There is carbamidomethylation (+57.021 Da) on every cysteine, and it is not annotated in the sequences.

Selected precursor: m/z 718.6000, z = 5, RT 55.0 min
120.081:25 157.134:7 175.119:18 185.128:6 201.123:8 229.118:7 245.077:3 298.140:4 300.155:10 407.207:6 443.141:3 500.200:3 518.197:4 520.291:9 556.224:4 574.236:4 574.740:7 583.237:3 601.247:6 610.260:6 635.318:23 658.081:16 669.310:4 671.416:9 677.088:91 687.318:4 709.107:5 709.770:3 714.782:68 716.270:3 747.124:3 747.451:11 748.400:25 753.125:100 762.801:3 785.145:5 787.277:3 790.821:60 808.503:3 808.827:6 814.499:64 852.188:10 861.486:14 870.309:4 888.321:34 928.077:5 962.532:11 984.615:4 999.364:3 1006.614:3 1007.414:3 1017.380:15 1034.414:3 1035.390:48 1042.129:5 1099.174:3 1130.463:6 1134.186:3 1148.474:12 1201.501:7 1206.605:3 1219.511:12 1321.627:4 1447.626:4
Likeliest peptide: TPDGTEN[Deamidated]GDFLALDLGGTNFRVLLVKIRSGKKR - good, 85%
Modifications: deamidation on N7
Elemental formula: C158H262N46O49
Precursor error: +5.9 ppm
Bonds covered: 11 of 32
From protein: Hexokinase-1 (HK1, P19367)
Position in protein: 519-551
Peak identities:
175.119  y1
658.081  y17(3+)
677.088  y18(3+)
714.782  y19(3+)
753.125  y20(3+)
790.821  y21(3+)
814.499  y22(3+)
852.188  y23(3+)
601.247  b6
716.270  b7
888.321  b9
1035.390  b10
1148.474  b11
1219.511  b12
1447.626  b14
1006.614  y18-17(2+)
583.237  b6-18
870.309  b9-18
1017.380  b10-18
1130.463  b11-18
1201.501  b12-18
157.134  int. LA-28
185.128  int. LA
201.123  int. LD-28
229.118  int. LD
245.077  int. EN[Deamidated]
300.155  int. ALD
500.200  int. PDGTE
120.081  F immonium

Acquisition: Sample origin: Homo sapiens. Proteolytic enzyme: trypsin. Note that fragmentation was by HCD.